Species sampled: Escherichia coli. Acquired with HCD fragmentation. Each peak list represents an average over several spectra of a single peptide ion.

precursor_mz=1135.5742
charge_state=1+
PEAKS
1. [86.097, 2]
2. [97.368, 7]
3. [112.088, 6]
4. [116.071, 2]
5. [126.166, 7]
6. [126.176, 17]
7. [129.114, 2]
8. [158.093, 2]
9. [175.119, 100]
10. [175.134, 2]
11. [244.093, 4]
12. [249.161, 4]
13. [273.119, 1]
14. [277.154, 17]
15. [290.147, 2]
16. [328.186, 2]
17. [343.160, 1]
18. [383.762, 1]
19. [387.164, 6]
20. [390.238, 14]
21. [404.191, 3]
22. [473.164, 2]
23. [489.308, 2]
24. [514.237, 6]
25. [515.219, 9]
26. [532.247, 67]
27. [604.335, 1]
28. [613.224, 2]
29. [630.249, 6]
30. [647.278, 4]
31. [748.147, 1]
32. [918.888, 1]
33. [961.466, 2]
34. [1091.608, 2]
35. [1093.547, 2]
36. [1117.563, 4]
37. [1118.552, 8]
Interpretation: IYLVDQNDR - 0.99
Mods: none
Theoretical neutral mass: 1134.5669 Da
Matched intensity: 83%
Bond coverage: 7 of 8
Source protein: Outer membrane protein assembly factor BamB (bamB, P77774)
Order taken from the database: I1-Y2
Identified fragments:
  175.119 y1
  290.147 y2
  404.191 y3
  532.247 y4
  647.278 y5
  277.154 b2
  390.238 b3
  489.308 b4
  604.335 b5
  961.466 b8
  514.237 y4-18
  515.219 y4-17
  630.249 y5-17
  249.161 a2
  1117.563 p-18
  1118.552 p-17
  244.093 DQ internal
  328.186 LVD internal
  343.160 VDQ internal
  473.164 DQND internal
  86.097 imm(L/I)
  112.088 imm(R-17)
  129.114 imm(R)